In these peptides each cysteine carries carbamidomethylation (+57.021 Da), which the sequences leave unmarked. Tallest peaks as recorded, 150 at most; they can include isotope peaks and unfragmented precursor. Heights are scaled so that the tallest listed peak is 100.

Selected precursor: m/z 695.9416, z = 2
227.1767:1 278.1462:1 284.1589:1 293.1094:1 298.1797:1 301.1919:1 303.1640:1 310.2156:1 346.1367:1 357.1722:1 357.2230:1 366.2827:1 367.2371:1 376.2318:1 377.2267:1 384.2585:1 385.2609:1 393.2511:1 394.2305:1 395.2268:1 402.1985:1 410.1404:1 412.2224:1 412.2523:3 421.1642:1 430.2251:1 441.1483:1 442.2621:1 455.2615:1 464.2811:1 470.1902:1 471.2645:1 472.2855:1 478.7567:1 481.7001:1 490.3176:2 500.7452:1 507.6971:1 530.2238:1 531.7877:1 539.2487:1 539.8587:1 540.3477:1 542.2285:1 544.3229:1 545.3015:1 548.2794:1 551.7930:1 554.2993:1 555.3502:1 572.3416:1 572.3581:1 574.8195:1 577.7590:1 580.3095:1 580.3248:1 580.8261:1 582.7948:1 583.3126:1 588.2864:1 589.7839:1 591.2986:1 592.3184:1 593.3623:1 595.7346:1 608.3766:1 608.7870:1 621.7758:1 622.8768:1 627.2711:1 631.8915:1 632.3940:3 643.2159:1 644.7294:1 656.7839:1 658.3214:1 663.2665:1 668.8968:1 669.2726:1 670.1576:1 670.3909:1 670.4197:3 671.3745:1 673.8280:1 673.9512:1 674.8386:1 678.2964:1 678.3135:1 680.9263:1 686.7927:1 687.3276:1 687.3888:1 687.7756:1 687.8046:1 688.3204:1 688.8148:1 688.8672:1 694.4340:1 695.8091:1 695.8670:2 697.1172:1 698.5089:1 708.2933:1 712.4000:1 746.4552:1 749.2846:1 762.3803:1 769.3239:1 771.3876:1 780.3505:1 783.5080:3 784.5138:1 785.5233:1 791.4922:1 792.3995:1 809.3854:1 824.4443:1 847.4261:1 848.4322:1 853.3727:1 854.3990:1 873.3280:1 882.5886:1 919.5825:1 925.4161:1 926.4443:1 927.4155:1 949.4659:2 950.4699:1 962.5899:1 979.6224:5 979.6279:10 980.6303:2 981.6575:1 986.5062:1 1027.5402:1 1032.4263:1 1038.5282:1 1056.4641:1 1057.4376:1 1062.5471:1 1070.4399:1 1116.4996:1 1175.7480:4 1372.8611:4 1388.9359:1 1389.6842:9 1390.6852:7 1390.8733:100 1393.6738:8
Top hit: KSPVPVLVVPVTR
Match confidence: 0.90
Modifications: none; Chemical formula: C65H115N17O16; Calculated monoisotopic mass: 1389.8708 Da; Mass error: -1.5 ppm; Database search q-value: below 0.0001; Protein's organism: Akkermansia muciniphila; Precursor neutral mass: 1389.869 Da
Explained peaks:
1390.8733 → prec
979.6279 → y9
1175.7480 → y11
412.2523 → b4
670.4197 → y6
783.5080 → y7
980.6303 → y9 M+1
490.3176 → y9^2
608.3766 → b6
472.2855 → y4
384.2585 → a4
395.2268 → b4-NH3
631.8915 → y12^2
385.2609 → a4 M+1
455.2615 → y4-NH3
357.2230 → y3-H2O
784.5138 → y7 M+1

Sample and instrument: The sample comes from Akkermansia muciniphila ATCC BAA-835. Conditions of this sample: strain: ATCC BAA-835; treatment: monoculture; medium: BHI base medium; material: cell pellet; time: 24 h. Digested with trypsin. Instrument of acquisition: timsTOF Pro.